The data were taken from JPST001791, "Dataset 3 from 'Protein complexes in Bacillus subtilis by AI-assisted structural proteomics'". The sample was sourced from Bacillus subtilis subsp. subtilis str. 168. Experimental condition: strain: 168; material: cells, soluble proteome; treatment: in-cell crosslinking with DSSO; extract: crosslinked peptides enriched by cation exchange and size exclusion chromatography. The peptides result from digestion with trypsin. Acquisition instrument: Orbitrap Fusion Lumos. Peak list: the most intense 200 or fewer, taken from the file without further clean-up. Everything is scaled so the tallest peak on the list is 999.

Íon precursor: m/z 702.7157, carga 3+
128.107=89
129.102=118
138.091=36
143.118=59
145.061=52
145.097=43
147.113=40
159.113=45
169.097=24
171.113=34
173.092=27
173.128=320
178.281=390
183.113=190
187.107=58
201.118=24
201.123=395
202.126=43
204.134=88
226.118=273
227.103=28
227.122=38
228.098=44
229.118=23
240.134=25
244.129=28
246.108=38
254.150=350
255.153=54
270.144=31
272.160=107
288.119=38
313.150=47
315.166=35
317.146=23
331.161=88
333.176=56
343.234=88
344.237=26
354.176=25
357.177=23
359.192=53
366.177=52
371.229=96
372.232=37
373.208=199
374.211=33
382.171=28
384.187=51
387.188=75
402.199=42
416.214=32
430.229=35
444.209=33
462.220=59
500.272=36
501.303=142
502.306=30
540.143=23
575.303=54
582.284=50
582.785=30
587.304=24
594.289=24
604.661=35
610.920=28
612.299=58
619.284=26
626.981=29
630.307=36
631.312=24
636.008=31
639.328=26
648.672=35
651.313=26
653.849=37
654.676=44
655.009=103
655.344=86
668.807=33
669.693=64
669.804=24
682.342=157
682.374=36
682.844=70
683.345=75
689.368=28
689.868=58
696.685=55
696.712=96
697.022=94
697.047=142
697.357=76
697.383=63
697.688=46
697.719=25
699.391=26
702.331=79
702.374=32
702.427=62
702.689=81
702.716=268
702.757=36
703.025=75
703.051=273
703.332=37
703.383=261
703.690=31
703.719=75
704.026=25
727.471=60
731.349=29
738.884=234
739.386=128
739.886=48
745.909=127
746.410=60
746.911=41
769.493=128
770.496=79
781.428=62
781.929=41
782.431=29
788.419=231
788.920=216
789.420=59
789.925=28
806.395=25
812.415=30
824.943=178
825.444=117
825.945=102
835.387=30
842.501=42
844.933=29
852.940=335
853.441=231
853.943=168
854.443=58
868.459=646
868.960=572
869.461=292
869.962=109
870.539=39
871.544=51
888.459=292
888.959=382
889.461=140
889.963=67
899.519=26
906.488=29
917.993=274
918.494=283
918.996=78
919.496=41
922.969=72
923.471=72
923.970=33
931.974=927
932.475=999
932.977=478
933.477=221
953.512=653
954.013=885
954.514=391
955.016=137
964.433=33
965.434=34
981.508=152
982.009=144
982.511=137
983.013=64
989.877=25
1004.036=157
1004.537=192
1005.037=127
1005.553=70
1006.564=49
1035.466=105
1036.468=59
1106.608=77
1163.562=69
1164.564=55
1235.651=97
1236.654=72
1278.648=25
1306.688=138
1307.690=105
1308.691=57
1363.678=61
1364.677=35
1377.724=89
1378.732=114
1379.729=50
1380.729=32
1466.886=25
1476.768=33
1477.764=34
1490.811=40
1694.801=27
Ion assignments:
  954.01 y(18)++ isotope
  953.51 y(18)++
  868.46 y(16)++
  868.96 y(16)++ isotope
  201.12 b(2)
  954.51 y(18)++ 2nd isotope
  254.15 b(3)-H2O
  173.13 a(2)
  869.46 y(16)++ 2nd isotope
  918.49 y(17)++ isotope
  917.99 y(17)++
  703.05 p+++ isotope
  702.72 p+++
  703.38 p+++ 2nd isotope
  373.21 y(3)
  1004.54 y(19)++ isotope
  183.11 b(2)-H2O
  824.94 y(15)++
  1004.04 y(19)++
  697.05 p-NH3+++
  501.30 y(4)
  1306.69 y(11)
  955.02 y(18)++ 3rd isotope
  745.91 y(13)++
  1005.04 y(19)++ 2nd isotope
  129.10 y(1)-H2O
  825.44 y(15)++ isotope
  1378.73 y(12) isotope
  869.96 y(16)++ 3rd isotope
  272.16 b(3)
  1307.69 y(11) isotope
  825.95 y(15)++ 2nd isotope
  1235.65 y(10)
  371.23 b(4)
  696.71 p-H2O+++
  1377.72 y(12)
  343.23 a(4)
  919.00 y(17)++ 2nd isotope
  1106.61 y(9)
  703.72 p+++ 3rd isotope
  1236.65 y(10) isotope
  1005.55 y(8)
  669.69 y(19)+++
  697.38 p-NH3+++ isotope
  781.43 y(14)++
  746.41 y(13)++ isotope
  727.47 y(6)
  187.11 y(3)++
  1308.69 y(11) 2nd isotope
  255.15 b(3)-H2O isotope
  359.19 int(TAVS)
  1379.73 y(12) 2nd isotope
  1006.56 y(8) isotope
  228.10 int(SSA-H2O)
  202.13 b(2) isotope
  842.50 y(7)
  746.91 y(13)++ 2nd isotope
  919.50 y(17)++ 3rd isotope
  781.93 y(14)++ isotope
  1490.81 y(13)
  147.11 y(1)
  246.11 int(SSA)
  372.23 b(4) isotope
  653.85 y(11)++
  374.21 y(3) isotope
  1380.73 y(12) 3rd isotope
  636.01 y(18)+++
  502.31 y(4) isotope
  782.43 y(14)++ 2nd isotope
  689.37 y(12)++
  344.24 a(4) isotope
  697.72 p-NH3+++ 2nd isotope
Sequences that fit:
- VTAVSSALAAETYDLIKPEK (confidence 99%)
Elemental formula: C94H156N22O32
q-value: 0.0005
Species: Bacillus subtilis